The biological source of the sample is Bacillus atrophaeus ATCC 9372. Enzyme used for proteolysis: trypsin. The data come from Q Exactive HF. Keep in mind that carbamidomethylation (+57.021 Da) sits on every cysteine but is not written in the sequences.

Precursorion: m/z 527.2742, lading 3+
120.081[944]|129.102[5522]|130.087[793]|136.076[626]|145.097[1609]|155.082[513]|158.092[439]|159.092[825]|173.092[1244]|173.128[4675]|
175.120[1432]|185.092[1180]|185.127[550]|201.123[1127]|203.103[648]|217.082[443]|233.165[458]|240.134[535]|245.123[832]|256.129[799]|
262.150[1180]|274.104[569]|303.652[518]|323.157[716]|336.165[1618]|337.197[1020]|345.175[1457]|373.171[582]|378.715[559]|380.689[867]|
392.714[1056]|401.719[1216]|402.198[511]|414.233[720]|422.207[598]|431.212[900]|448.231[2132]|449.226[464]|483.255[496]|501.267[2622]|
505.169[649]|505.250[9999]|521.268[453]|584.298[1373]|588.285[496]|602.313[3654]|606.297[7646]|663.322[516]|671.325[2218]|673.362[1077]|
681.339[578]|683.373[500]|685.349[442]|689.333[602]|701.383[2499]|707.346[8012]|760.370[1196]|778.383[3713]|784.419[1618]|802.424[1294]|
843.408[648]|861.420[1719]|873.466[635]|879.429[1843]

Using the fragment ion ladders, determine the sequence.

The precursor at m/z 527.2742 with charge 3+ has a neutral mass of 1578.801 Da.

The y-ion series, read from the C-terminus, with a start of 19.018 (water plus a proton):
y1 175.120: +156.102 = R
y2 262.150: +87.030 = S
y3 448.231: +186.081 = W
y4 505.250: +57.019 = G
y5 606.297: +101.047 = T
y6 707.346: +101.049 = T
y7 778.383: +71.037 = A
y8 879.429: +101.046 = T
Step from the final y ion to the whole peptide (MH+): 700.38 = an open gap

From the N-terminus, the b series, with one proton (1.007) as its origin:
b2 201.123: +200.116 = a gap, perhaps L/I + S, or T + V
b? 602.313: +401.190 = an open gap
b? 701.383: +99.070 = V
b? 802.424: +101.041 = T
b? 873.466: +71.042 = A

From these steps alone: {200.116}{401.190}VTATTGWSR.

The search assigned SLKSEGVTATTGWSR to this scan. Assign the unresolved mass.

200.116 Da is SL, whose residues add up to 200.116.
401.190 Da is KSEG, whose residues add up to 401.191.
Whole peptide: calculated 1578.800 Da, measured 1578.801.

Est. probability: 0.99
Fragment matches: 175.120 is y1 | 262.150 is y2 | 448.231 is y3 | 505.250 is y4 | 606.297 is y5 | 303.652 is y5++ | 707.346 is y6 | 778.383 is y7 | 879.429 is y8 | 201.123 is b2 | 602.313 is b6 | 701.383 is b7 | 802.424 is b8 | 401.719 is b8++ | 873.466 is b9 | 158.092 is y1-NH3 | 245.123 is y2-NH3 | 588.285 is y5-H2O | 689.333 is y6-H2O | 345.175 is y6-H2O++ | 760.370 is y7-H2O | 380.689 is y7-H2O++ | 861.420 is y8-H2O | 681.339 is y13-H2O++ | 584.298 is b6-H2O | 683.373 is b7-H2O | 784.419 is b8-H2O | 392.714 is b8-H2O++ | 173.128 is a2 | 521.268 is p-H2O+++ | 145.097 is int(TA-CO) | 155.082 is int(TA-H2O) | 173.092 is int(TA) | 185.092 is int(TT-H2O) | 203.103 is int(TT) | 217.082 is int(SE) | 274.104 is int(SEG) | 373.171 is int(SEGV) | 402.198 is int(KSEG) | 159.092 is imm(W)